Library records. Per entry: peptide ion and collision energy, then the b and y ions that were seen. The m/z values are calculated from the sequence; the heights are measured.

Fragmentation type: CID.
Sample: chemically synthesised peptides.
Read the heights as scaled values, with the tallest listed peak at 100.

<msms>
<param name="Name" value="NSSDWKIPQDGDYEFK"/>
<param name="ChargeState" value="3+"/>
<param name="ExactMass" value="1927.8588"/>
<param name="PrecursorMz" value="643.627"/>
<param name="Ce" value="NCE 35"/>
<mz>202.082 289.114 294.181 404.141 416.203 423.224 437.185 501.214 549.741 586.273 586.287 590.221 606.283 670.330 672.297 718.315 758.336 763.370 818.350 820.883 831.400 864.399 873.362 891.884 907.915 928.452 1001.421 1056.511 1098.474 1211.558</mz>
<h>5 4 8 3 2 1 1 2 68 13 13 6 9 25 2 2 10 35 4 55 21 100 8 2 4 1 1 2 5 1</h>
<assignment>"b_2" "b_3" "y_2" "b_4" "b_7 2+" "y_3" "y_7 2+" "y_8 2+" "y_9 2+" "b_10 2+" "y_4" "b_5" "y_10 2+" "y_11 2+" "b_12 2+" "b_6" "y_6" "y_12 2+" "b_14 2+" "y_13 2+" "b_7" "y_14 2+" "y_7" "b_15 2+" "y_15 2+" "b_8" "y_8" "b_9" "y_9" "y_10"</assignment>
</msms>

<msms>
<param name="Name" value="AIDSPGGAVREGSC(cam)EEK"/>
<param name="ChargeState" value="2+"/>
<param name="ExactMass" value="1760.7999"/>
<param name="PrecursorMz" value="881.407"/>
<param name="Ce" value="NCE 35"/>
<mz>276.155 300.155 387.187 405.198 462.749 484.240 527.270 541.262 547.251 555.781 565.229 582.769 598.283 599.297 611.280 639.791 652.261 669.320 679.312 688.317 709.282 731.833 743.833 768.389 789.347 808.354 838.325 845.889 924.490 994.426 1053.532 1093.494 1110.554 1164.531 1197.586 1221.553 1278.574 1357.616 1375.627 1462.659 1486.659 1577.686 1615.702</mz>
<h>2 1 2 1 1 1 1 1 1 1 2 1 1 1 1 3 2 1 3 25 5 100 1 1 13 2 3 1 3 6 4 4 2 1 2 2 4 2 9 1 8 2 3</h>
<assignment>"y_2" "b_3" "b_4" "y_3" "b_10 2+" "b_5" "b_11 2+" "b_6" "y_9 2+" "b_12 2+" "y_4" "y_10 2+" "b_7" "b_13 2+" "y_11 2+" "y_12 2+" "y_5" "b_8" "b_14 2+" "y_13 2+" "y_6" "y_14 2+" "b_15 2+" "b_9" "y_15 2+" "b_16 2+" "y_7" "y_16 2+" "b_10" "y_8" "b_11" "y_9" "b_12" "y_10" "b_13" "y_11" "y_12" "b_14" "y_13" "y_14" "b_15" "y_15" "b_16"</assignment>
</msms>

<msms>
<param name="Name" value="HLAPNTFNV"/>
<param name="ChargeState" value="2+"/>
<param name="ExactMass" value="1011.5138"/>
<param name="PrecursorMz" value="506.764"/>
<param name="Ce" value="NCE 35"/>
<mz>232.129 251.150 267.145 317.669 322.187 379.198 391.203 419.240 448.225 480.245 533.283 594.288 634.331 691.341 762.378 781.399 875.462 895.442</mz>
<h>47 3 1 3 12 9 23 1 52 7 10 1 38 11 1 100 1 22</h>
<assignment>"y_2" "b_2" "b_5 2+" "b_6 2+" "b_3" "y_3" "b_7 2+" "b_4" "b_8 2+" "y_4" "b_5" "y_5" "b_6" "y_6" "y_7" "b_7" "y_8" "b_8"</assignment>
</msms>

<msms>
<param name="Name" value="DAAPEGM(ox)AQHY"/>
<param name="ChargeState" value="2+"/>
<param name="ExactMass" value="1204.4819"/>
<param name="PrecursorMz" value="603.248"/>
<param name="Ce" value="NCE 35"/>
<mz>182.081 187.071 258.108 319.140 355.161 426.171 447.199 474.698 484.204 510.216 512.711 518.236 541.225 545.735 665.271 688.261 722.293 759.298 851.335 887.356 948.388 1019.425 1024.415</mz>
<h>1 2 4 1 1 1 1 100 1 21 1 1 1 1 1 1 2 1 1 1 22 1 1</h>
<assignment>"y_1" "b_2" "b_3" "y_2" "b_4" "y_7 2+" "y_3" "y_8 2+" "b_5" "y_9 2+" "b_10 2+" "y_4" "b_6" "y_10 2+" "y_5" "b_7" "y_6" "b_8" "y_7" "b_9" "y_8" "y_9" "b_10"</assignment>
</msms>

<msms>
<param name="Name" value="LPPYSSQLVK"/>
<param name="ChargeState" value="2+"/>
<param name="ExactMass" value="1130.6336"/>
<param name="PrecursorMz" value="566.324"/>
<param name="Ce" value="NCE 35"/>
<mz>211.144 246.181 308.197 331.198 359.265 461.256 471.260 487.324 509.782 558.292 574.356 645.324 661.388 773.383 824.451 886.467 921.504 985.535 1018.557</mz>
<h>15 1 1 1 1 35 2 1 100 4 1 1 4 1 3 1 83 3 1</h>
<assignment>"b_2" "y_2" "b_3" "y_6 2+" "y_3" "y_8 2+" "b_4" "y_4" "y_9 2+" "b_5" "y_5" "b_6" "y_6" "b_7" "y_7" "b_8" "y_8" "b_9" "y_9"</assignment>
</msms>

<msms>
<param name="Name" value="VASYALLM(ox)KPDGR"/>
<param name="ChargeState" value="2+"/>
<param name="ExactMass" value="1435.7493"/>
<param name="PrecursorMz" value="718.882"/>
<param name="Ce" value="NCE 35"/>
<mz>232.140 258.145 347.167 360.179 421.208 444.220 473.263 492.245 497.276 572.315 590.313 603.315 605.329 633.829 669.348 718.413 832.435 865.449 945.519 993.544 1016.556 1090.597 1179.619 1205.623 1262.645 1266.651</mz>
<h>81 7 7 1 3 100 8 16 1 81 24 4 22 78 19 1 84 17 65 19 39 2 3 98 4 7</h>
<assignment>"y_2" "b_3" "y_3" "y_6 2+" "b_4" "y_4" "y_8 2+" "b_5" "b_9 2+" "y_5" "y_10 2+" "b_11 2+" "b_6" "y_11 2+" "y_12 2+" "b_7" "y_7" "b_8" "y_8" "b_9" "y_9" "b_10" "y_10" "b_11" "b_12" "y_11"</assignment>
</msms>

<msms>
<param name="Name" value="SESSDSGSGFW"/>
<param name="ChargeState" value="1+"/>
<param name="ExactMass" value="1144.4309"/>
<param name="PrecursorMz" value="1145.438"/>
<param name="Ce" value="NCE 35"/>
<mz>352.166 391.146 409.187 496.219 506.173 553.241 593.205 640.273 650.226 737.258 755.299 794.280 842.332 929.364 941.348 1058.406</mz>
<h>1 1 1 3 3 10 3 14 4 16 5 14 8 19 100 1</h>
<assignment>"y_2" "b_4" "y_3" "y_4" "b_5" "y_5" "b_6" "y_6" "b_7" "b_8" "y_7" "b_9" "y_8" "y_9" "b_10" "y_10"</assignment>
</msms>

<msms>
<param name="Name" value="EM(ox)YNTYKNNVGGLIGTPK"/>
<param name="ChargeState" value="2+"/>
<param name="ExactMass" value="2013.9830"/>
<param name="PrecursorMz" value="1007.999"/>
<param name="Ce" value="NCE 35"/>
<mz>345.213 402.235 421.261 440.149 515.319 535.304 554.192 587.745 599.351 628.403 637.280 655.239 665.790 680.883 685.424 694.301 731.407 742.446 750.843 818.303 835.896 841.514 869.960 934.946 943.477 946.398 955.557 1060.440 1069.600 1174.483 1197.695 1273.552 1330.573 1360.758 1387.595 1461.806 1500.679 1575.849 1613.763 1670.784 1738.912 1771.832 1868.885</mz>
<h>5 19 1 4 21 1 2 1 2 6 17 7 1 4 24 2 8 83 4 14 4 25 57 8 65 13 47 10 100 13 78 22 6 45 3 23 10 8 34 5 7 23 1</h>
<assignment>"y_3" "y_4" "y_9 2+" "b_3" "y_5" "y_11 2+" "b_4" "b_9 2+" "y_12 2+" "y_6" "b_10 2+" "b_5" "b_11 2+" "y_13 2+" "y_7" "b_12 2+" "y_14 2+" "y_8" "b_13 2+" "b_6" "b_15 2+" "y_9" "y_16 2+" "b_17 2+" "y_17 2+" "b_7" "y_10" "b_8" "y_11" "b_9" "y_12" "b_10" "b_11" "y_13" "b_12" "y_14" "b_13" "y_15" "b_14" "b_15" "y_16" "b_16" "b_17"</assignment>
</msms>

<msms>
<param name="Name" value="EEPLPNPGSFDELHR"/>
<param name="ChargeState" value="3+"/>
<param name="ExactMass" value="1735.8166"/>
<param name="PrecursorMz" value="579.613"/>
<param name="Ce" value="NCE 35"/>
<mz>175.119 213.135 259.092 277.656 312.178 356.145 408.704 425.262 452.220 469.229 480.730 529.257 554.305 566.282 586.278 634.805 669.331 680.325 691.347 739.873 777.378 804.394 816.400 834.399 903.432 960.453 1057.506 1171.549 1183.527</mz>
<h>1 1 2 1 1 1 1 1 2 1 1 3 1 1 1 100 1 1 3 27 1 1 1 1 1 1 1 1 1</h>
<assignment>"y_1" "y_3 2+" "b_2" "y_4 2+" "y_2" "b_3" "y_6 2+" "y_3" "y_7 2+" "b_4" "y_8 2+" "y_9 2+" "y_4" "b_5" "y_10 2+" "y_11 2+" "y_5" "b_6" "y_12 2+" "y_13 2+" "b_7" "y_14 2+" "y_6" "b_8" "y_7" "y_8" "y_9" "y_10" "b_11"</assignment>
</msms>

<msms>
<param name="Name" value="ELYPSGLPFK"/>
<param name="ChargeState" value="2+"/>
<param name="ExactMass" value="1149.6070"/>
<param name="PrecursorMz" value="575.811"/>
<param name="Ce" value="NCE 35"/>
<mz>243.134 294.181 373.216 391.234 406.197 454.747 503.250 504.318 511.289 561.340 590.282 647.304 648.372 745.424 760.388 857.440 908.488 1004.509</mz>
<h>10 2 84 38 16 29 1 4 1 9 1 1 7 100 4 1 18 1</h>
<assignment>"b_2" "y_2" "y_7 2+" "y_3" "b_3" "y_8 2+" "b_4" "y_4" "y_9 2+" "y_5" "b_5" "b_6" "y_6" "y_7" "b_7" "b_8" "y_8" "b_9"</assignment>
</msms>